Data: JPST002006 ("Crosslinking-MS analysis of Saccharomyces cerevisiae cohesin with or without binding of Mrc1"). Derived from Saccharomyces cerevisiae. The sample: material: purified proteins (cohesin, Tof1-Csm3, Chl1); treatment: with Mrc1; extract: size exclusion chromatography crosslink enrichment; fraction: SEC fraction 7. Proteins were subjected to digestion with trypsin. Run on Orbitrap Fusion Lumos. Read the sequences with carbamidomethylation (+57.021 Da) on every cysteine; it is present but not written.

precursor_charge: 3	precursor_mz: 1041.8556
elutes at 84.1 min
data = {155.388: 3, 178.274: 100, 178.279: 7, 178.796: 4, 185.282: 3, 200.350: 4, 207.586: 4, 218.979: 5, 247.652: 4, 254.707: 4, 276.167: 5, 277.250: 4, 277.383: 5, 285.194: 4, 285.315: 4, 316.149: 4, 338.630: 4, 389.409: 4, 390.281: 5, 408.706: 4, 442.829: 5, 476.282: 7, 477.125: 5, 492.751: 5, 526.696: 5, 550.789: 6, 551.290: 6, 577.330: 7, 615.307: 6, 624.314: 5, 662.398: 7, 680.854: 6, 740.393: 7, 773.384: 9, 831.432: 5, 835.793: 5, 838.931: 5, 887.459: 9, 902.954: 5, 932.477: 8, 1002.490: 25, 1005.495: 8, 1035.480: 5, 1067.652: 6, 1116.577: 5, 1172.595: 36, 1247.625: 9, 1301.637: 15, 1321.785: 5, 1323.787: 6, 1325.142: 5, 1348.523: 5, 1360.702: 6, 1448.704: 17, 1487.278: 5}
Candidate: RTLSSSAQTSVEIDSLFEGIDFYTSITR
Conf.: 0.90
Calculated mass: 3122.5408 Da | Precursor error: +1.3 ppm | Cleavages seen: 13 of 27 | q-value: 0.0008 | Measured neutral mass: 3122.545 Da | Residues whose order the peaks leave open: R1-Q8, S10-E12, D14-L16, G19-I20, S25-I26, T27-R28
Peak assignments:
ion	m/z
y(10)	1172.595
y(8)	1002.490
y(12)	1448.704
y(11)	1301.637
y(7)	887.459
b(12)	1247.625
b(9)	932.477
y(6)	740.393
y(5)	577.330
y(4)	476.282
b(6)-NH3	615.307
b(13)²⁺	680.854
b(13)	1360.702
b(11)-H2O²⁺ 13C	551.290
b(11)-H2O²⁺	550.789
y(2)	276.167
b(12)²⁺	624.314
b(17)-H2O²⁺	902.954
b(8)	831.432
y(24)-NH3²⁺	1325.142
internal SVE	316.149